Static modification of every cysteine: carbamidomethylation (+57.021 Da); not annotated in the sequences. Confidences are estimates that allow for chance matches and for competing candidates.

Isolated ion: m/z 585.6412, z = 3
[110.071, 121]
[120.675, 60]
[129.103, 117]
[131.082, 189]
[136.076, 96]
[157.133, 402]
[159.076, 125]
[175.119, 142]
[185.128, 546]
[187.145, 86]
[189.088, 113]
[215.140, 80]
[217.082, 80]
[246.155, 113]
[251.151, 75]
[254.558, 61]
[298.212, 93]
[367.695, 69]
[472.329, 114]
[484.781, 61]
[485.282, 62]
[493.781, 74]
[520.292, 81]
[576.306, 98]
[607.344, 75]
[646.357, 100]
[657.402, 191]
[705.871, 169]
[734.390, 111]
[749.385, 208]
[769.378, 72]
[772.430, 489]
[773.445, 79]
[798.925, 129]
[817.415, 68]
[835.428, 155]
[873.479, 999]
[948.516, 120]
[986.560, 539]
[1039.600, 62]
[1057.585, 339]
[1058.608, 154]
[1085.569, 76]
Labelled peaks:
749.39 y13++
131.08 a2
705.87 y12++
835.43 y7
175.12 y1
798.93 y14++
159.08 b2
110.07 imm. H
948.52 y8
734.39 y6
136.08 imm. Y
1085.57 y9
367.70 y6++
817.42 y7-H2O
Leading candidate: SAVSPDLHITPIYEGR
Reliability: near certain, 99%
Formula: C78H123N21O25; Calculated monoisotopic mass: 1753.8999 Da; Precursor error: +1.1 ppm; Matched intensity: 25%; Precursor neutral mass: 1753.902 Da; Order taken from the database: S1-A2, P5-L7, P11-G15

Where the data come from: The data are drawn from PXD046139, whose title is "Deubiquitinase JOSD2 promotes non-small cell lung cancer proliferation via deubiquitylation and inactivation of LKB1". The analysed material came from Homo sapiens. Recorded for this sample: material: cell lysate affinity pull-down. The digest was prepared with trypsin. Measured on Q Exactive Plus (HCD).